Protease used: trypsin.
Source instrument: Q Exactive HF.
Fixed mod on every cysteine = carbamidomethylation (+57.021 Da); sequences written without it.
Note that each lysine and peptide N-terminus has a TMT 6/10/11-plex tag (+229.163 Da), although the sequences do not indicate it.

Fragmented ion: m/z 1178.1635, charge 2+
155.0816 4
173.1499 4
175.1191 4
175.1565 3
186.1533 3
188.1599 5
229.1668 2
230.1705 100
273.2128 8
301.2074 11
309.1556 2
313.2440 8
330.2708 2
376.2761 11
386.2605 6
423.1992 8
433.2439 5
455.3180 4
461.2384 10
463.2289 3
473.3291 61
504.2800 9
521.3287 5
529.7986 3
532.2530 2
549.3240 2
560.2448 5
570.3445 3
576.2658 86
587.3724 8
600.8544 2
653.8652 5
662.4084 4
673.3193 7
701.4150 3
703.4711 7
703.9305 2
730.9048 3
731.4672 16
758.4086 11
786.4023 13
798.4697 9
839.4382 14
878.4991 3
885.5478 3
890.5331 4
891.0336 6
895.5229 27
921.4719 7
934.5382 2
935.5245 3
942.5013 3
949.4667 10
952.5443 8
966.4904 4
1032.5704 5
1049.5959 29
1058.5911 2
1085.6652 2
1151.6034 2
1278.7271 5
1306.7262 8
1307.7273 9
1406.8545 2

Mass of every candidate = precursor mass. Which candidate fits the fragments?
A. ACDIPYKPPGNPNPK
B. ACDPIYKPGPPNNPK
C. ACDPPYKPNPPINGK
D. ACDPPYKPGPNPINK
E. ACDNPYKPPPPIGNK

B
Matched ions (b and y): 16 for A, 20 for B, 6 for C, 6 for D and 5 for E.

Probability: 0.99
Annotated peaks:
155.08,int PG
230.17,intact tag
273.21,a1
301.21,b1
309.16,int PPN
376.28,y1
423.20,int PPNN
433.24,a2
455.32,y2-H2O
461.24,b2
463.23,int PGPPN
473.33,y2
521.33,int YK
570.34,y3-NH3
576.27,b3
587.37,y3
653.87,b7++
673.32,b4
701.42,y4
703.93,y9++
730.90,b9++
731.47,int PIYK
758.41,a5
786.40,b5
798.47,y5
878.50,y6-NH3
890.53,y12++
891.03,y12++ 13C
895.52,y6
921.47,a6
935.52,y7-NH3
949.47,b6
952.54,y7
1032.57,y8-NH3
1049.60,y8
1278.73,a7
1306.73,b7
1307.73,b7 13C
1406.85,y9